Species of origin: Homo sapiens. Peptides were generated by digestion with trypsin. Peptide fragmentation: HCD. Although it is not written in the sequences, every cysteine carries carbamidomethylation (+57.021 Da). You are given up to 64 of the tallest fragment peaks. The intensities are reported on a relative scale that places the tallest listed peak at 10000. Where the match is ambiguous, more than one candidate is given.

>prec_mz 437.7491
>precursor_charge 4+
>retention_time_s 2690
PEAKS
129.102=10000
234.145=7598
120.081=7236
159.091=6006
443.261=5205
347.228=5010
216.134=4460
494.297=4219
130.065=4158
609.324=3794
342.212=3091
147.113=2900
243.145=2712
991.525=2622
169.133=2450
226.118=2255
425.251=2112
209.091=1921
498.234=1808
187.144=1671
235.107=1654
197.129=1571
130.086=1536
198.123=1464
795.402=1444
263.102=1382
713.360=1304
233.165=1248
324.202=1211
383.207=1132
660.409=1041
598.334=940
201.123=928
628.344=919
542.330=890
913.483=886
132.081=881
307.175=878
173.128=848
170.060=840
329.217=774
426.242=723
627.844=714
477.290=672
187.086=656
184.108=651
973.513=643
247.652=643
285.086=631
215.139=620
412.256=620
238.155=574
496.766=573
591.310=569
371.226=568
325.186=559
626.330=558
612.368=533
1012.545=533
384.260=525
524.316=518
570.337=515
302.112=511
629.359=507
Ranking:
  NKVTVSKPVWDFLSK (prob. 99%)
Bond coverage: 12 of 14; Protein: Probable E3 ubiquitin-protein ligase DTX3 (DTX3, Q8N9I9); Protein positions: 17-31; Measured neutral mass: 1746.967 Da; Stretches of unproven order: N1-K2, P8-V9
Peak annotations:
y1 +K	147.113
y2 +S	234.145
y3 +L	347.228
y4 +F	494.297
y4++	247.652
y5 +D	609.324
y6 +W	795.402
y8 +PV	991.525
b2 +NK	243.145
b3 +V	342.212
b4 +T	443.261
b5 +V	542.330
b6 +S	629.359
b9++ +KPV	477.290
b10++ +W	570.337
b11++ +D	627.844
y1-H2O	129.102
y1-NH3	130.086
y2-H2O	216.134
y3-H2O	329.217
y5-H2O	591.310
y8-H2O	973.513
b2-NH3	226.118
b3-H2O	324.202
b3-NH3	325.186
b4-H2O	425.251
b5-H2O	524.316
PV-CO internal	169.133
VT-CO internal	173.128
PV internal	197.129
VT internal	201.123
DF-CO internal	235.107
DF internal	263.102
WD internal	302.112
PVW internal	383.207
VSKP internal	412.256
PVWD internal	498.234
imm(F)	120.081
imm(W)	159.091
b11++ iso1	628.344